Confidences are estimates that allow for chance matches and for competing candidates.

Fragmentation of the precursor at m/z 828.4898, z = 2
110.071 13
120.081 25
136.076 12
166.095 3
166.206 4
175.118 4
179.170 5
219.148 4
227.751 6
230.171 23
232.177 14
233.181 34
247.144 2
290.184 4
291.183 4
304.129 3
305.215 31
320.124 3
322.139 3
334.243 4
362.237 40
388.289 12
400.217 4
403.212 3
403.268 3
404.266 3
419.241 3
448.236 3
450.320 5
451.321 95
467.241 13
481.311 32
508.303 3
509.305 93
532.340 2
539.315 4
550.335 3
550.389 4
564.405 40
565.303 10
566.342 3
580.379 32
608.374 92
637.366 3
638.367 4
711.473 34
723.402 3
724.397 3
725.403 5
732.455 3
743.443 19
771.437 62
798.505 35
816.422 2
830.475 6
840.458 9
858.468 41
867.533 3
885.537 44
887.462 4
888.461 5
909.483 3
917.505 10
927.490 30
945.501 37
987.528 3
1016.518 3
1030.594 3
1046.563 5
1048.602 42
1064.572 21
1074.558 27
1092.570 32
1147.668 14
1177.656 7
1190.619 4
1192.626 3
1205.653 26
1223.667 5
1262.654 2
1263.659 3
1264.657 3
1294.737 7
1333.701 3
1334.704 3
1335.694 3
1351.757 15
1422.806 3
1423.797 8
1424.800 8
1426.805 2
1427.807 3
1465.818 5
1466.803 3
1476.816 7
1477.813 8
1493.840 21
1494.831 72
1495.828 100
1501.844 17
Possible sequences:
1) [+304.2071]-GFVYSSFLK[+304.2071] [99%]
Formula: C68[13C]14H124N12[15N]4O19 | Monoisotopic mass: 1654.9580 Da | Precursor error: +4.3 ppm | Share of listed intensity explained: 65% | Backbone bonds with an ion: 8 of 8 | Source protein: Dynamin-binding protein (DNMBP, Q6XZF7) | Protein positions: 1336-1344 | Residues the ladder does not order: none
Assignments: y(1) at 451.321; y(2) at 564.405; y(3) at 711.473; y(4) at 798.505; y(5) at 885.537; y(6) at 1048.602; y(7) at 1147.668; y(8) at 1294.737; b(1) at 362.237; b(2) at 509.305; b(3) at 608.374; b(4) at 771.437; b(5) at 858.468; b(6) at 945.501; b(7) at 1092.570; b(8) at 1205.653; y(5)-18 at 867.533; y(6)-18 at 1030.594; b(5)-18 at 840.458; b(6)-18 at 927.490; b(7)-18 at 1074.558; a(1) at 334.243; a(2) at 481.311; a(3) at 580.379; a(4) at 743.443; a(5) at 830.475; a(6) at 917.505; a(7) at 1064.572; a(8) at 1177.656; int(FV-28) at 219.148; int(FV) at 247.144; int(SSF-18) at 304.129; int(SSF) at 322.139; imm. F at 120.081; imm. Y at 136.076; whole tag at 305.215

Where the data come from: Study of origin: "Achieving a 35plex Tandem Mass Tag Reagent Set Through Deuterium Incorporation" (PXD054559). Taxon: Homo sapiens. Conditions of this sample: material: cells. Peptides were produced with trypsin as the protease. These are HCD spectra.